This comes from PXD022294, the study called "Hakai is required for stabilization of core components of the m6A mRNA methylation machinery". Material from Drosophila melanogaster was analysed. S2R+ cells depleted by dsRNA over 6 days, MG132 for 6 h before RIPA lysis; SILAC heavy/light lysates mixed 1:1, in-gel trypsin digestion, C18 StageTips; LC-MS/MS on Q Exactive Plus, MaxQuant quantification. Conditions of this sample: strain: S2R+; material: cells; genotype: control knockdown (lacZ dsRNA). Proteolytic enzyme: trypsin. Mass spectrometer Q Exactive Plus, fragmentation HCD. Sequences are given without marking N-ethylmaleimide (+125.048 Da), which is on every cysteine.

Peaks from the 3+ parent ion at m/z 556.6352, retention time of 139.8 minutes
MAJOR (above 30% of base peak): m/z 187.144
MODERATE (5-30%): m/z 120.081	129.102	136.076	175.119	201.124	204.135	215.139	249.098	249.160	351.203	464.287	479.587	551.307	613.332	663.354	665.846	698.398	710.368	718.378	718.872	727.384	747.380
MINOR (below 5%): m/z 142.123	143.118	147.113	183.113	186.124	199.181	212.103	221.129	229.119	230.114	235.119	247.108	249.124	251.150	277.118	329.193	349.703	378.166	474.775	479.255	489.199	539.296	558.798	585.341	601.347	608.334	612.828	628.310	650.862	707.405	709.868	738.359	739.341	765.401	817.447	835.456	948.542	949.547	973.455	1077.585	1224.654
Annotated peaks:
m/z 147.113: y1 +K
m/z 204.135: y2 +G
m/z 351.203: y3 +F
m/z 464.287: y4 +L
m/z 601.347: y5 +H
m/z 698.398: y6 +P
m/z 349.703: y6²⁺
m/z 835.456: y7 +H
m/z 948.542: y8 +L
m/z 474.775: y8²⁺
m/z 1077.585: y9 +E
m/z 539.296: y9²⁺
m/z 1224.654: y10 +F
m/z 612.828: y10²⁺
m/z 663.354: y11²⁺ +T
m/z 727.384: y12²⁺ +Q
m/z 215.139: b2 +TI
m/z 129.102: y1-H2O
m/z 186.124: y2-H2O
m/z 718.378: y12-H2O²⁺
m/z 718.872: y12-NH3²⁺
m/z 187.144: a2
m/z 212.103: int(QT-H2O)
m/z 221.129: int(TF-CO)
m/z 230.114: int(QT)
m/z 235.119: int(HP)
m/z 249.124: int(TF)
m/z 251.150: int(LH)
m/z 277.118: int(FE)
m/z 378.166: int(TFE)
m/z 120.081: Imm-F
m/z 613.332: y10²⁺ isotope
m/z 949.547: y8 isotope
Shortlist: {"TIQTFELHPHLFGK": "99%"}
Modifications: none; Theoretical neutral mass: 1666.8831 Da; Mass error: +0.4 ppm; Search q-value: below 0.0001; Species: Drosophila melanogaster; Measured neutral mass: 1666.884 Da; Order not fixed by the main ion series: T1-I2